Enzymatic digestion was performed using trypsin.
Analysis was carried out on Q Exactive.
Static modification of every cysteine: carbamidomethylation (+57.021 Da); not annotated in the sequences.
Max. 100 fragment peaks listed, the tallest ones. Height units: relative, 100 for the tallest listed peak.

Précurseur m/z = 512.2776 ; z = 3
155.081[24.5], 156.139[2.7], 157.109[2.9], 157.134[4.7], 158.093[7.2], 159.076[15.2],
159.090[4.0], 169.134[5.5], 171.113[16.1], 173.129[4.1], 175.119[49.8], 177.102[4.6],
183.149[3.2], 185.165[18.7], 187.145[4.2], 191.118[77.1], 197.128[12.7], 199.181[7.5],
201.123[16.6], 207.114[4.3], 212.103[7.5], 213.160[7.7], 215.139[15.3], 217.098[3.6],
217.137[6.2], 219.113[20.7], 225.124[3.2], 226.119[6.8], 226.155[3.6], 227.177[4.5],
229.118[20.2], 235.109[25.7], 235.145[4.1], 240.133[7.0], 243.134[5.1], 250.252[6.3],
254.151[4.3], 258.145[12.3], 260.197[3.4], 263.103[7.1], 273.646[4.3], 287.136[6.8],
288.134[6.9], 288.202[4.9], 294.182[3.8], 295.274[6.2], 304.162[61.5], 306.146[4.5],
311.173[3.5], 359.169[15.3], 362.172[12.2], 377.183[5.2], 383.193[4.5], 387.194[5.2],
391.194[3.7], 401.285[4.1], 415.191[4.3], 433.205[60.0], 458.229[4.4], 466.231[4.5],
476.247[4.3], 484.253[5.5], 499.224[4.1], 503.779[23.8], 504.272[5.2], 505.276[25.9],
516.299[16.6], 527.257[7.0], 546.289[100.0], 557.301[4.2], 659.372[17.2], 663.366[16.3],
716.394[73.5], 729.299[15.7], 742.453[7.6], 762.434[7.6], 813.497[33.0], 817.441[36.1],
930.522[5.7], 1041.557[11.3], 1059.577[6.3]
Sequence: AFSAVELTGIIEER - high
Modified residues: none
Chemical formula: C68H111N17O23
Theoretical neutral mass: 1533.8039 Da
Error: +4.6 ppm
Explained intensity: 68%
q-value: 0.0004
Matched peaks:
157.109: y1-H2O
158.093: y1-NH3
159.076: int. SA
171.113: int. AV
175.119: y1
187.145: int. LT-CO
191.118: a2
197.128: int. LT-H2O
199.181: int. II-CO
201.123: int. VE-CO
207.114: int. FS-CO
215.139: int. LT
217.098: int. FS-H2O
219.113: b2
225.124: int. EL-H2O
227.177: int. II
229.118: int. VE
235.109: int. FS
240.133: int. SAV-H2O
243.134: int. EL
258.145: int. SAV
273.646: y4^2
287.136: y2-NH3
288.134: b3-H2O
304.162: y2
306.146: b3
359.169: b4-H2O
377.183: b4
415.191: y3-H2O
433.205: y3
476.247: b5
546.289: y4
659.372: y5
716.394: y6
817.441: y7
930.522: y8
1041.557: y9-H2O
1059.577: y9